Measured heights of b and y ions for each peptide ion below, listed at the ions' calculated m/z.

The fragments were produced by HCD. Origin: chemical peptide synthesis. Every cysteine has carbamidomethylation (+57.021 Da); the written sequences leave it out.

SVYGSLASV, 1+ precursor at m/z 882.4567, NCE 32
1. 187.108=80 "b2"
2. 205.118=71 "y2"
3. 276.155=57 "y3"
4. 350.171=43 "b3"
5. 389.239=37 "y4"
6. 407.193=69 "b4"
7. 494.225=100 "b5"
8. 607.309=40 "b6"
9. 678.346=86 "b7"
10. 696.356=51 "y7"

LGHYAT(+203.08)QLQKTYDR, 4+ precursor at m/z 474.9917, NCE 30
1. 171.113=3 "b2"
2. 175.119=48 "y1"
3. 308.172=65 "b3"
4. 341.680=13 "y5^2+"
5. 405.709=5 "y6^2+"
6. 453.209=28 "y3"
7. 462.251=12 "y7^2+"
8. 471.235=16 "b4"
9. 526.280=9 "y8^2+"
10. 542.272=13 "b5"
11. 554.257=100 "y4"
12. 682.352=83 "y5"
13. 810.410=49 "y6"
14. 923.495=19 "y7"
15. 1051.553=6 "y8"

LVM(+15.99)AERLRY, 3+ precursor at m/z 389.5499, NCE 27
1. 213.160=6 "b2"
2. 304.187=3 "y4^2+"
3. 404.227=10 "y6^2+"
4. 451.266=1 "y3"
5. 477.745=100 "y7^2+"
6. 527.279=89 "y8^2+"

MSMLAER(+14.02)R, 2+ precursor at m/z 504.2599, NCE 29
1. 175.119=100 "y1"
2. 219.080=26 "b2"
3. 345.236=85 "y2"
4. 350.120=54 "b3"
5. 395.224=21 "y6^2+"
6. 438.740=55 "y7^2+"
7. 545.315=19 "y4"
8. 658.399=17 "y5"
9. 833.401=54 "b7"

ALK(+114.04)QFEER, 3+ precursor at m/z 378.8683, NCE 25
1. 175.119=23 "y1"
2. 185.128=38 "b2"
3. 214.137=7 "b3^2+"
4. 278.166=7 "b4^2+"
5. 290.640=10 "y4^2+"
6. 304.162=73 "y2"
7. 427.266=14 "b3"
8. 433.204=99 "y3"
9. 475.738=47 "y6^2+"
10. 532.280=13 "y7^2+"
11. 555.325=11 "b4"
12. 580.273=100 "y4"
13. 708.331=45 "y5"

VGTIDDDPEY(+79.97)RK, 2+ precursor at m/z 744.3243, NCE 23
1. 258.145=12 "b3"
2. 371.229=5 "b4"
3. 486.256=11 "b5"
4. 546.244=18 "y3"
5. 559.214=7 "y8^2+"
6. 601.283=17 "b6"
7. 615.756=27 "y9^2+"
8. 666.279=28 "y10^2+"
9. 694.790=26 "y11^2+"
10. 716.310=60 "b7"
11. 772.339=100 "y5"
12. 887.366=27 "y6"
13. 942.405=6 "b9"
14. 1002.393=17 "y7"
15. 1117.420=32 "y8"

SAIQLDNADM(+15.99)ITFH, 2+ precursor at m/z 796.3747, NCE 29
1. 156.077=60 "y1"
2. 159.076=31 "b2"
3. 272.160=75 "b3"
4. 303.145=39 "y2"
5. 400.219=60 "b4"
6. 404.193=72 "y3"
7. 482.713=1 "y8^2+"
8. 513.303=19 "b5"
9. 517.277=25 "y4"
10. 596.769=3 "y10^2+"
11. 628.330=4 "b6"
12. 660.798=12 "y11^2+"
13. 664.312=29 "y5"
14. 717.340=7 "y12^2+"
15. 779.339=44 "y6"
16. 813.410=5 "b8"
17. 850.376=31 "y7"
18. 928.437=1 "b9"
19. 964.419=38 "y8"
20. 1075.472=2 "b10"
21. 1079.446=100 "y9"
22. 1192.530=85 "y10"
23. 1320.589=19 "y11"
24. 1433.673=3 "y12"

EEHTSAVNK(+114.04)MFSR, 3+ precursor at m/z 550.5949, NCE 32
1. 175.119=13 "y1"
2. 259.092=2 "b2"
3. 262.151=21 "y2"
4. 391.703=10 "y5^2+"
5. 396.151=9 "b3"
6. 409.219=74 "y3"
7. 448.724=6 "y6^2+"
8. 497.199=6 "b4"
9. 540.260=100 "y4"
10. 555.762=4 "b9^2+"
11. 584.231=6 "b5"
12. 621.283=1 "b10^2+"
13. 655.268=24 "b6"
14. 696.346=3 "y11^2+"
15. 754.337=15 "b7"
16. 782.398=21 "y5"
17. 868.380=9 "b8"
18. 896.441=22 "y6"
19. 995.509=2 "y7"
20. 1153.578=2 "y9"